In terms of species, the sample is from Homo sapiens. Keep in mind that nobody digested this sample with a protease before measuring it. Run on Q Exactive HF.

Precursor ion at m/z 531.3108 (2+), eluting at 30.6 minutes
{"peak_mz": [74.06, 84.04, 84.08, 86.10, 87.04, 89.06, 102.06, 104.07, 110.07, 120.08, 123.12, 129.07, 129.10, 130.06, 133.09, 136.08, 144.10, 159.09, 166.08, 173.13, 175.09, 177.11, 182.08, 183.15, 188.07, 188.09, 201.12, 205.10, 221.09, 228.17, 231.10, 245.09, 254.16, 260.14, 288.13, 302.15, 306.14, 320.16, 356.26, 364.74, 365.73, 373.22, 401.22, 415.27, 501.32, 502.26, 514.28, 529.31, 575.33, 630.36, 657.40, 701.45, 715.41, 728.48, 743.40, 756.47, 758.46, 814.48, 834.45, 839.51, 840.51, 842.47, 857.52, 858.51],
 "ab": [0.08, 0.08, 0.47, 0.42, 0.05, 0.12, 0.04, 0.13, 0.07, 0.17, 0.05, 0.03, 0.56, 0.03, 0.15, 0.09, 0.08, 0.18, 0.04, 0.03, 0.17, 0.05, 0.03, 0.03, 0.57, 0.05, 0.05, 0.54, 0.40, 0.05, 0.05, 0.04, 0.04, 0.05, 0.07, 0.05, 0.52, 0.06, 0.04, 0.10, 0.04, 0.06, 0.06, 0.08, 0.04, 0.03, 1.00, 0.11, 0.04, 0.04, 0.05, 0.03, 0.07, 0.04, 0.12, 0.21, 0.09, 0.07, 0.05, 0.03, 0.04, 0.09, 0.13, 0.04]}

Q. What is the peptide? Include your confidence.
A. KVKGPFVTW 0.99

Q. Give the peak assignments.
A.
205.10: y_1
306.14: y_2
834.45: y_7
228.17: b_2
356.26: b_3
657.40: b_6
756.47: b_7
857.52: b_8
288.13: y_2-H2O
839.51: b_8-H2O
728.48: a_7
302.15: int. GPF
401.22: int. GPFV
74.06: imm T
84.08: imm K-NH3
120.08: imm F
159.09: imm W
858.51: b_8 isotope

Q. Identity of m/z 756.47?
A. m/z 756.47 = b_7; the first 7 residues (KVKGPFV), charge 1+.

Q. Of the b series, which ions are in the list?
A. b2, b3, b6, b7 and b8.